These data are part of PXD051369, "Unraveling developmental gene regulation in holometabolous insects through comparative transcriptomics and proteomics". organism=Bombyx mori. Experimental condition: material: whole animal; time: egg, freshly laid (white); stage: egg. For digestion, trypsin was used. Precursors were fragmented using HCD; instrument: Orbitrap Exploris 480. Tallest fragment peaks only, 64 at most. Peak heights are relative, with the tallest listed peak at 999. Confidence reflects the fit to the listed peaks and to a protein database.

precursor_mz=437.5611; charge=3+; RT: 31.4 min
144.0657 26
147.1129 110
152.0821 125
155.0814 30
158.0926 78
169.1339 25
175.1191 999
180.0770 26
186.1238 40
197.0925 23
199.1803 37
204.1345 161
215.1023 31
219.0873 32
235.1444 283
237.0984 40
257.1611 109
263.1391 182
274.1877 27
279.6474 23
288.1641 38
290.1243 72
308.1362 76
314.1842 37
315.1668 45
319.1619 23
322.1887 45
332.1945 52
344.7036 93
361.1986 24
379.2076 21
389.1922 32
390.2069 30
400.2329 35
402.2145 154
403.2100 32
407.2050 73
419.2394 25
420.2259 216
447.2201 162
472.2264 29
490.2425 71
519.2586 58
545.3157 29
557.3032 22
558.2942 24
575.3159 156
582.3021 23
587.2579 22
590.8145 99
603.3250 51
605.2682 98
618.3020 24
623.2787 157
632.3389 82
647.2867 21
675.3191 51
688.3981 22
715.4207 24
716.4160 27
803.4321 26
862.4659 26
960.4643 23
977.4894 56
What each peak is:
  147.1129 y1 +K
  204.1345 y2 +G
  332.1945 y3 +Q
  447.2201 y4 +D
  575.3159 y5 +K
  288.1641 y5²⁺
  688.3981 y6 +I
  344.7036 y6²⁺
  803.4321 y7 +D
  402.2145 y7²⁺
  180.0770 b1 +(ac)-H
  237.0984 b2 +G
  308.1362 b3 +A
  407.2050 b4 +V
  623.2787 b6 +TD
  490.2425 b9²⁺ +IKD
  186.1238 y2-H2O
  314.1842 y3-H2O
  315.1668 y3-NH3
  557.3032 y5-H2O
  558.2942 y5-NH3
  279.6474 y5-NH3²⁺
  219.0873 b2-H2O
  290.1243 b3-H2O
  389.1922 b4-H2O
  605.2682 b6-H2O
  152.0821 a1
  379.2076 a4
Potential peptides:
  (ac)-HGAVTDIKDQGK	0.85
Chemical formula: C55H91N17O20
Theoretical neutral mass: 1309.6626 Da
Error: -0.9 ppm
Intensity explained: 40%
Cleavages seen: 11 of 11
Observed mass: 1309.661 Da
Residues the ladder does not order: none